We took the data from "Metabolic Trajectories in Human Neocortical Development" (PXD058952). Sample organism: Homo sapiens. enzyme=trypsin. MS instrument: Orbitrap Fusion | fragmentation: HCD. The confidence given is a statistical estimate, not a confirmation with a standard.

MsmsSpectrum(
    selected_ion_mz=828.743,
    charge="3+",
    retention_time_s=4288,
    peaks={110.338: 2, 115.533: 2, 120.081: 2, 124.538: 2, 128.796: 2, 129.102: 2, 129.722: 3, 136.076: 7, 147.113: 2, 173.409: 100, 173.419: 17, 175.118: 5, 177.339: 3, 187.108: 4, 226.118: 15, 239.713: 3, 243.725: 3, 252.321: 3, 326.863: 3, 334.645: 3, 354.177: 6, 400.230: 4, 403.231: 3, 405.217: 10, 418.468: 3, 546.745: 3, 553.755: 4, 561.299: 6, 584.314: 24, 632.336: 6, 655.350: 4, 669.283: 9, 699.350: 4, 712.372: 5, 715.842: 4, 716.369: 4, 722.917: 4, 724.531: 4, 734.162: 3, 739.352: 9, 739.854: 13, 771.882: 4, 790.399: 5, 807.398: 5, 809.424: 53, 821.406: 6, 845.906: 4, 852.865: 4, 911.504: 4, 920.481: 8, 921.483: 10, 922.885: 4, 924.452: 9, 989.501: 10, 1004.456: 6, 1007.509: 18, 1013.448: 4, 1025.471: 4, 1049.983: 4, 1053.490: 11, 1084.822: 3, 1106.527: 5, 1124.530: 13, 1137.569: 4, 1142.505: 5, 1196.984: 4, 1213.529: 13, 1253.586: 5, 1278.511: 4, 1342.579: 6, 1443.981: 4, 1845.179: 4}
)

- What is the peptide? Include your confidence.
  SVPHTN[+0.9840]GLLSPQQAEDPGAPSPQR (90%)

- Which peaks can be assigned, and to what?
  175.12 is y1, 400.23 is y3, 584.31 is y5, 655.35 is y6, 712.37 is y7, 809.42 is y8, 405.22 is y8^2, 924.45 is y9, 1053.49 is y10, 1124.53 is y11, 739.35 is y14^2, 187.11 is b2, 807.40 is b8, 920.48 is b9, 1007.51 is b10, 716.37 is b14^2, 1106.53 is y11-H2O, 989.50 is b10-H2O, 771.88 is b15-H2O^2, 226.12 is int(PGA), 354.18 is int(PQQ), 669.28 is int(PQQAED), 739.85 is y14^2 isotope